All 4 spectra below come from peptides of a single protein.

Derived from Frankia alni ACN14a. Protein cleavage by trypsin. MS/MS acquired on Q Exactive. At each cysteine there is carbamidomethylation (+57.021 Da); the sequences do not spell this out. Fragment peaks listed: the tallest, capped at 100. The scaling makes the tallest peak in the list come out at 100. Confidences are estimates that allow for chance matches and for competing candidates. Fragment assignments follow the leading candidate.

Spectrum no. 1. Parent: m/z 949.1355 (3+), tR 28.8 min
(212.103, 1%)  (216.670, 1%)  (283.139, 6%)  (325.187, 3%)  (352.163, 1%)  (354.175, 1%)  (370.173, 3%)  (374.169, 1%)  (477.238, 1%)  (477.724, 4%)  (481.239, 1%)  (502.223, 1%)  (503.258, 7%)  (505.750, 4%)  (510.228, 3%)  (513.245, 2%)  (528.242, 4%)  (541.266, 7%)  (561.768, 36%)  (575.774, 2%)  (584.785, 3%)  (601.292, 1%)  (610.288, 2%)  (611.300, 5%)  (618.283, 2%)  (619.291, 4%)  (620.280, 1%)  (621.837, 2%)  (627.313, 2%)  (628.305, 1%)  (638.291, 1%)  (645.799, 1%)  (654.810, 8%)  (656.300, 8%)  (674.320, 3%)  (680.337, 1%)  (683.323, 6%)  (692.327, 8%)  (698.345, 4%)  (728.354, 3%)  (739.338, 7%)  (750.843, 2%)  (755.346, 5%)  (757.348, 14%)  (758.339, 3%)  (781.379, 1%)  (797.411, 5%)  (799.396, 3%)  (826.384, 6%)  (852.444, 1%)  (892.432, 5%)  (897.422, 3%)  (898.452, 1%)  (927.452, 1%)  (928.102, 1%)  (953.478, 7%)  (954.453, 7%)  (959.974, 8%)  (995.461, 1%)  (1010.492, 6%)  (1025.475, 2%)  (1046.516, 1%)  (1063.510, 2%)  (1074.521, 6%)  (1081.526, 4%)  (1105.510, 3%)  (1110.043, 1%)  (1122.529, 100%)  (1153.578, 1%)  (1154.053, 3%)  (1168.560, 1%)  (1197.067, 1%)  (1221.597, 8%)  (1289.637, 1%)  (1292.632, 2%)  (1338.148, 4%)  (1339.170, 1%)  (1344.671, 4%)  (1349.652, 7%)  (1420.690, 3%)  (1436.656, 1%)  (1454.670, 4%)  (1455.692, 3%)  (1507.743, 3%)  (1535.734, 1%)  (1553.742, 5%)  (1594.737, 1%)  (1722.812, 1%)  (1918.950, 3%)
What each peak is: y4 503.26 | y5 618.28 | y6 755.35 | y7 826.38 | y8 897.42 | y9 954.45 | y9^2 477.72 | y10 1025.48 | y10^2 513.25 | y11 1122.53 | y11^2 561.77 | y12 1221.60 | y12^2 611.30 | y13 1292.63 | y14 1349.65 | y15 1420.69 | y16 1507.74 | y17 1594.74 | y19 1722.81 | y21 1918.95 | y21^2 959.97 | y22^2 1010.49 | y24^2 1074.52 | y25^2 1110.04 | y26^2 1153.58 | y27^2 1197.07 | y30^2 1289.64 | y31^2 1338.15 | y31^3 892.43 | b4 325.19 | b8 627.31 | b9 698.35 | b12 927.45 | b20 1553.74 | y11-NH3 1105.51 | b9-H2O 680.34 | b20-H2O 1535.73 | internal PGG 212.10 | internal PGGA 283.14 | internal PGGAS 370.17
Ranked matches:
* AVPGGASSAGATPVGASSAGAVPAGAAHDQAER, 0.99

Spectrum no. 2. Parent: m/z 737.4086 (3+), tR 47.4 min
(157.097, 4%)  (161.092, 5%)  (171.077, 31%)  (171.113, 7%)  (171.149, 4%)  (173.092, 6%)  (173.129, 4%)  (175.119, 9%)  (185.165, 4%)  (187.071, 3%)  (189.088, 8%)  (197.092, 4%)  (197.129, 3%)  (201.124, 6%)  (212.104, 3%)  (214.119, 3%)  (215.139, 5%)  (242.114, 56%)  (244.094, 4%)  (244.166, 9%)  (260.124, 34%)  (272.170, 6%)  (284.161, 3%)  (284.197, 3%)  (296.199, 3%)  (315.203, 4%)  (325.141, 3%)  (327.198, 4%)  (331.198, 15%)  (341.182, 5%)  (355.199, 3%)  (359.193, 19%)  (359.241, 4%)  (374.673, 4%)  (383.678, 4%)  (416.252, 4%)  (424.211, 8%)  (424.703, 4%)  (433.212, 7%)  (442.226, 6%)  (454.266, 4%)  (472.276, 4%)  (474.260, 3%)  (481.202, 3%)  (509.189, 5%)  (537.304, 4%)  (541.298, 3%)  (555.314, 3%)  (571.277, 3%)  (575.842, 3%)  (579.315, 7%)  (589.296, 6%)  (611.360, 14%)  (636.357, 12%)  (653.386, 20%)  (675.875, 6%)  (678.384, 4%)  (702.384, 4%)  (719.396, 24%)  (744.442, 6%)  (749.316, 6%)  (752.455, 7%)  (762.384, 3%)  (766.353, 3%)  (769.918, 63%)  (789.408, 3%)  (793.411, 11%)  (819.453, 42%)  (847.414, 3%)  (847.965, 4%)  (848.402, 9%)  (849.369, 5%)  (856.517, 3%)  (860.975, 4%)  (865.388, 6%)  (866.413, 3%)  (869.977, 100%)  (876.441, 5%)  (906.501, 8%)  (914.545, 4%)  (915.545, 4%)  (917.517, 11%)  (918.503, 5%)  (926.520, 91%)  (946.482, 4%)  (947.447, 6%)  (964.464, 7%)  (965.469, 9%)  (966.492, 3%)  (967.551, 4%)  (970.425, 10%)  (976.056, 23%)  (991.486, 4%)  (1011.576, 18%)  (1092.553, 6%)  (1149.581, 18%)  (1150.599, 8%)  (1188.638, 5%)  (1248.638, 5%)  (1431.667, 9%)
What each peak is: y1 175.12 | y2 272.17 | y6 653.39 | y6^2 327.20 | y7 752.46 | y11^2 575.84 | y12^2 611.36 | y13^2 675.88 | y14^2 719.40 | y15^2 769.92 | y16^2 819.45 | y17^2 869.98 | y18^2 926.52 | y19^2 976.06 | y20^2 1011.58 | b2 189.09 | b3 260.12 | b4 359.19 | b5 472.28 | y6-NH3 636.36 | y17-H2O^2 860.98 | y18-H2O^2 917.52 | y19-NH3^2 967.55 | b2-H2O 171.08 | b3-H2O 242.11 | b4-H2O 341.18 | b5-H2O 454.27 | b6-H2O 555.31 | a2 161.09 | a4 331.20 | internal AV 171.11 | internal TA 173.09 | internal TV-CO 173.13 | internal GE 187.07 | internal VP 197.13 | internal TV 201.12 | internal LT 215.14 | internal AVL 284.20
Ranked matches:
* STAVLTVTSEAGEVIVPAGRPR, 0.99
Probably mixed in: QEGNHTVVVVGGEIDVYTAPK, charge 3, m/z 738.04; its peaks: y2 244.17 | y3 315.20 | y4 416.25 | y5 579.32 | y6 678.38 | b7 766.35 | y7 793.41 | y8 906.50 | y10 1092.55 | y11 1149.58

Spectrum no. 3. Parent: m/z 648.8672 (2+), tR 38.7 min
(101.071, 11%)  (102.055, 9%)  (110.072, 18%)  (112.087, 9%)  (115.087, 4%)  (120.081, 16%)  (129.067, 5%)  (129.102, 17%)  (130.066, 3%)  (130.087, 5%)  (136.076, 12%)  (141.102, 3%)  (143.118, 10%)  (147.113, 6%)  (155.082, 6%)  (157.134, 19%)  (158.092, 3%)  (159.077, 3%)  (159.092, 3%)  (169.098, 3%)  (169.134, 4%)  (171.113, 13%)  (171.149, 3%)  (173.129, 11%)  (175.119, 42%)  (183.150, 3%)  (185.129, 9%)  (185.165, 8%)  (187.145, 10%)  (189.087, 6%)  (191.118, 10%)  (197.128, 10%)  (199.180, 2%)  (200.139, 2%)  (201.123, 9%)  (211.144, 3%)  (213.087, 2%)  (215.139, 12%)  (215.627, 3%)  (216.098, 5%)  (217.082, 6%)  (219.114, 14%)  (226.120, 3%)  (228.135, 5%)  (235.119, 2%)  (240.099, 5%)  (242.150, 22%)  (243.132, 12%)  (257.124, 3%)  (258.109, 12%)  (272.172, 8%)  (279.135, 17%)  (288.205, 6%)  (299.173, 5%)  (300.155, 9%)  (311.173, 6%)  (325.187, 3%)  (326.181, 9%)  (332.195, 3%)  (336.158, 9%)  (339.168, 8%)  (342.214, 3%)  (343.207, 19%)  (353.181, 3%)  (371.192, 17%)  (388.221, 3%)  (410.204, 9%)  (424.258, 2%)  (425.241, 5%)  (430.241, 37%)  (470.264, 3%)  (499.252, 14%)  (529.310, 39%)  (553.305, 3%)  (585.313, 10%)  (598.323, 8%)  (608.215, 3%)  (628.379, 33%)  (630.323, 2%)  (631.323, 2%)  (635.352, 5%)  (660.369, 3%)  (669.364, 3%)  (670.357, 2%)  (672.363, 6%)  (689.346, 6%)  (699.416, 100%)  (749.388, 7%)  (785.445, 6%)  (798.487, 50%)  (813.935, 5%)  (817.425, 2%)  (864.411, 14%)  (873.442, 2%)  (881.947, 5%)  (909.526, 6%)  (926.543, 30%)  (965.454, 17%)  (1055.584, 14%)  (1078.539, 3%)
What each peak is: y1 175.12 | y3 343.21 | y4 430.24 | y5 529.31 | y6 628.38 | y7 699.42 | y8 798.49 | y9 926.54 | y10 1055.58 | b2 129.07 | b3 242.15 | b4 371.19 | b5 499.25 | b6 598.32 | b7 669.36 | y1-NH3 158.09 | y3-NH3 326.18 | b4-H2O 353.18 | a2 101.07 | internal PA-CO 141.10 | internal GL-CO 143.12 | internal PA 169.10 | internal GL 171.11 | internal QV-CO 200.14 | internal LE-CO 215.14 | internal QV 228.14 | internal EQ-H2O 240.10 | internal LE 243.13 | internal EQ 258.11 | internal QVA 299.17 | internal GLE 300.16 | internal LEQV 470.26 | E immonium 102.06 | R-NH3 immonium 112.09
Ranked matches:
* AGLEQVAVVSPAR, 0.99

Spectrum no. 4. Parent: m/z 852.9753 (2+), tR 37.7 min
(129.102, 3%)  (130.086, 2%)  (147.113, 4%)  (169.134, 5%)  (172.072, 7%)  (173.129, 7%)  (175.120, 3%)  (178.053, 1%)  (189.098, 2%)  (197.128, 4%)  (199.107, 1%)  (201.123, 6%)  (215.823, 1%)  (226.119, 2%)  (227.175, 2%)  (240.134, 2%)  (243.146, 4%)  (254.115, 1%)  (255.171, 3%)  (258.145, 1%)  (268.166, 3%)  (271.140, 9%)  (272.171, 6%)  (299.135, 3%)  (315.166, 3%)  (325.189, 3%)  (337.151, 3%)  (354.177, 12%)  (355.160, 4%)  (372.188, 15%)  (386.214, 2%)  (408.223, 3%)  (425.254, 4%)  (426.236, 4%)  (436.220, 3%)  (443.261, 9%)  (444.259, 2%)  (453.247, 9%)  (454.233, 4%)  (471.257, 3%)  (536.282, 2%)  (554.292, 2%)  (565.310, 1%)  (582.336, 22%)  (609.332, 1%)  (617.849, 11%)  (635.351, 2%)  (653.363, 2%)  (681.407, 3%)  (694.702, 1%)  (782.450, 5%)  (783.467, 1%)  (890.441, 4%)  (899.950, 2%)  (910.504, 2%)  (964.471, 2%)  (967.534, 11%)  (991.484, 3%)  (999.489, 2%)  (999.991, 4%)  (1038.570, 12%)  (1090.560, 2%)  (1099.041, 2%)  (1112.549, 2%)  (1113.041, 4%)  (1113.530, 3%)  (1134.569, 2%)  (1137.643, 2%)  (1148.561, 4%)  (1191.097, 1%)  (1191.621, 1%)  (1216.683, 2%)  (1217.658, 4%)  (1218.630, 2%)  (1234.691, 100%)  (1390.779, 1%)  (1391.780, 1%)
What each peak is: y1 175.12 | y2 272.17 | y3 386.21 | y5 582.34 | y6 681.41 | y7 782.45 | y8 910.50 | y9 967.53 | y10 1038.57 | y11 1137.64 | y12 1234.69 | y12^2 617.85 | y14 1390.78 | b2 201.12 | b3 315.17 | b4 372.19 | b5 471.26 | y5-NH3 565.31 | y12-H2O 1216.68 | y12-NH3 1217.66 | y12-NH3^2 609.33 | b4-H2O 354.18 | b4-NH3 355.16 | b5-H2O 453.25 | b5-NH3 454.23 | a2 173.13 | a5 443.26 | internal VP-CO 169.13 | internal NG 172.07 | internal VP 197.13 | internal PVA 268.17 | internal VNG 271.14 | internal PVAG 325.19 | internal PVNP 408.22 | internal QTVP 426.24 | internal PVAGQT 554.29 | y14 isotope 1391.78
Ranked matches:
* TVNGVPVAGQTVPVNPR, 0.99
Probably mixed in: TPSSLQVTPYGEPTAR, charge 2, m/z 852.43; its peaks: b2 199.11 | y4 444.26 | y8 890.44 | y9 991.48 | y10 1090.56

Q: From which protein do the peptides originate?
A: ABC transporter (FRAAL4153, Q0RI76).

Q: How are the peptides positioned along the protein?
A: STAVLTVTSEAGEVIVPAGRPR (2-23), AVPGGASSAGATPVGASSAGAVPAGAAHDQAER (221-253), AGLEQVAVVSPAR (854-866), TVNGVPVAGQTVPVNPR (891-907).

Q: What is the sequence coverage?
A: 85 of the 960 residues, or 9%.